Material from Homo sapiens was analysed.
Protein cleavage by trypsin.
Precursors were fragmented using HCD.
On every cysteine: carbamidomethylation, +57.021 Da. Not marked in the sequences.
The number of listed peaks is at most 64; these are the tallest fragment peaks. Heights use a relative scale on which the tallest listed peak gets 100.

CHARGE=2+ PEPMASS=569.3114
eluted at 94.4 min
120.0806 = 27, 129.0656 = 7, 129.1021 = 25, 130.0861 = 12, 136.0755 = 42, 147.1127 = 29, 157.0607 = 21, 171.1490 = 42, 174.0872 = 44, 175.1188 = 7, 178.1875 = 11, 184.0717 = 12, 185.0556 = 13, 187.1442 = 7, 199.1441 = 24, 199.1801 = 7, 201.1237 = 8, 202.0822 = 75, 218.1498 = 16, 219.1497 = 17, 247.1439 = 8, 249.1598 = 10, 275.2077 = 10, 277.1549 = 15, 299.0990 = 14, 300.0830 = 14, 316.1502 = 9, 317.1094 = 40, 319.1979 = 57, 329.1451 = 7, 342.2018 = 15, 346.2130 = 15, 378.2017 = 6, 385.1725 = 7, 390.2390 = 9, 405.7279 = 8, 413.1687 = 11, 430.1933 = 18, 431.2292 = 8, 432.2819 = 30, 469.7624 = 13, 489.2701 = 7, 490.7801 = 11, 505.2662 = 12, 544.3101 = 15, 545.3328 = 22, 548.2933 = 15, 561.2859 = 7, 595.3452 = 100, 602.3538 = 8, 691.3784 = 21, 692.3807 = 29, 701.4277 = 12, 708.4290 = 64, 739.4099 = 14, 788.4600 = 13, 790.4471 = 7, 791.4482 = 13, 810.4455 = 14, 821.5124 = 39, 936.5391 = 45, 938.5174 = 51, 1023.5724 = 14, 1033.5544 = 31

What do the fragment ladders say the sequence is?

The precursor at m/z 569.3114, charge 2+, has a neutral mass of 1136.608 Da.

Here is the y series, read from the C-terminus and starting from water plus a proton (19.018):
y1 147.1127: +128.0949 = K
y2 218.1498: +71.0371 = A
y3 319.1979: +101.0481 = T
y4 432.2819: +113.0840 = L/I
y5 595.3452: +163.0633 = Y
y6 708.4290: +113.0838 = L/I
y7 821.5124: +113.0834 = L/I
y8 936.5391: +115.0267 = D
y9 1023.5724: +87.0333 = S
Last y ion to MH+: 114.04 = N

b ions: N-terminus first, starting mass one proton (1.007):
b2 202.0822: +201.0749 = a gap that fits N + S (order open)
b3 317.1094: +115.0272 = D
b4 430.1933: +113.0839 = L/I

With a calculated mass of 1136.608 Da, NSDLIYITAK is the matched peptide. The ladders do not distinguish L from I.

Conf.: high, 99%
Fragment matches: 595.3452: y5, 202.0822: b2, 708.4290: y6, 319.1979: y3, 936.5391: y8, 174.0872: a2, 136.0755: immonium Y, 317.1094: b3, 821.5124: y7, 432.2819: y4, 147.1127: y1, 129.1021: y1-H2O, 430.1933: b4, 218.1498: y2, 277.1549: int(IY), 342.2018: int(DLI), 300.0830: b3-NH3, 299.0990: b3-H2O, 1023.5724: y9, 185.0556: b2-NH3, 130.0861: y1-NH3, 184.0717: b2-H2O, 505.2662: int(DLIY), 413.1687: b4-NH3, 249.1598: int(IY-CO), 316.1502: int(SDL), 390.2390: int(LIY), 201.1237: y2-NH3, 378.2017: int(YIT)